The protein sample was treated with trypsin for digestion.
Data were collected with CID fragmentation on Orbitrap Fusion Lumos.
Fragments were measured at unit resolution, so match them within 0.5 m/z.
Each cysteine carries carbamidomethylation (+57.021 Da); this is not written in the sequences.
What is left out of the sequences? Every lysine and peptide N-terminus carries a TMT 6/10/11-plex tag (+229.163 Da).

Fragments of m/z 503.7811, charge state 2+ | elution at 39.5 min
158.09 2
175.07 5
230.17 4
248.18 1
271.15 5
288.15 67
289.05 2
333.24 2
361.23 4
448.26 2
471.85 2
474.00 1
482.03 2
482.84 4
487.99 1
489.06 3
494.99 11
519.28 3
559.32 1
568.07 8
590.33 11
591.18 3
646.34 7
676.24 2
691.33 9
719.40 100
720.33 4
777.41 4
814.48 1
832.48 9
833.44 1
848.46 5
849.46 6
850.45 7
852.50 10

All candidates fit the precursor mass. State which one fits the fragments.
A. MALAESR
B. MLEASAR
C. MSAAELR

C.

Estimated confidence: 99%
Peak labels:
175.07,y1
288.15,y2
646.34,y6
361.23,b1
448.26,b2
519.28,b3
590.33,b4
719.40,b5
832.48,b6
158.09,y1-17
814.48,b6-18
333.24,a1
691.33,a5
494.99,prec-18^2
591.18,b4+i
720.33,b5+i
833.44,b6+i